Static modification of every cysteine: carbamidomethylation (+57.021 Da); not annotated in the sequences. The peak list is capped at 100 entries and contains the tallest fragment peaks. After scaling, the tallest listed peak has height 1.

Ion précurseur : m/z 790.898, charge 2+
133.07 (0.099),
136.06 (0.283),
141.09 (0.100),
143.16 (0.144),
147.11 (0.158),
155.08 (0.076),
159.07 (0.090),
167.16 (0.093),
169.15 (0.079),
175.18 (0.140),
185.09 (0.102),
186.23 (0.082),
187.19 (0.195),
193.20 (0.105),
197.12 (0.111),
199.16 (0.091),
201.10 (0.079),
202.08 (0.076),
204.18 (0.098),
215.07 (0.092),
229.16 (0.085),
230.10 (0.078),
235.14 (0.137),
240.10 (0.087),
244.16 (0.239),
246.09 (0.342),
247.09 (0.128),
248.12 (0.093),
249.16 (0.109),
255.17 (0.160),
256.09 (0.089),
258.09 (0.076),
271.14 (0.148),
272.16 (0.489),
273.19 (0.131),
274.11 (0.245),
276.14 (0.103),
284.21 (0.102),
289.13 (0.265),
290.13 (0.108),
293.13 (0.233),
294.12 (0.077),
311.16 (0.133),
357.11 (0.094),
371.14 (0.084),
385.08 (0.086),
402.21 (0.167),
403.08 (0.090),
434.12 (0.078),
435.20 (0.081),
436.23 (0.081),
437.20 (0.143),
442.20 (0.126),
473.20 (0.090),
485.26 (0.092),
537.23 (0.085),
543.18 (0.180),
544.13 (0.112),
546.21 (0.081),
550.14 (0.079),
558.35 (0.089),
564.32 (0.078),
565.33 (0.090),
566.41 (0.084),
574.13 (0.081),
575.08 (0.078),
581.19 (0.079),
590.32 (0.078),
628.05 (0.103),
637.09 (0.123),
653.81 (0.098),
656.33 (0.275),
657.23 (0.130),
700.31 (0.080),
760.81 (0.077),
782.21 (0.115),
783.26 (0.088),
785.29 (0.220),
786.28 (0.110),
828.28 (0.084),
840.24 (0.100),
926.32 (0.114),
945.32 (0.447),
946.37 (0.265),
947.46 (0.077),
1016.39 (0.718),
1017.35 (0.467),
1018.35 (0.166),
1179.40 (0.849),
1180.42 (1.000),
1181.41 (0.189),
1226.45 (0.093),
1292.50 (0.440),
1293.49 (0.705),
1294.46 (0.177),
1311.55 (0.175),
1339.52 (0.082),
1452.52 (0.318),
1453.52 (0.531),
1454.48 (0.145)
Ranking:
  KCIYACELTAVPR - firm, 99%
Modifications: only the fixed ones; Explained intensity: 37%; Stretches of unproven order: P12-R13
Annotation: y10+ (1179.40), y9+ (1016.39), y2+ (272.16), y9+ 13C (1017.35), y8+ (945.32), y11+ (1292.50), y12+ (1452.52), immonium Y (136.06), y6+ (656.33), b2+ (289.13), y8+ 13C (946.37), y7+ (785.29), y5+ (543.18), b3+ (402.21), y6+ 13C (657.23), y4+ (442.20), y7+ 13C (786.28), y8++ (473.20), b3-NH3+ (385.08), a4+ (537.23), y3+ (371.14), y10-H2O++ (581.19), y10++ (590.32)

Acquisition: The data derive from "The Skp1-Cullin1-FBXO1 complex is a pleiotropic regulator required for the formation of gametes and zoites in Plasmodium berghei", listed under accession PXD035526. organism=Plasmodium berghei anka. Recorded for this sample: strain: ANKA; extract: anti-HA co-immunoprecipitation. Fragment masses are of low resolution, good to about 0.5 m/z.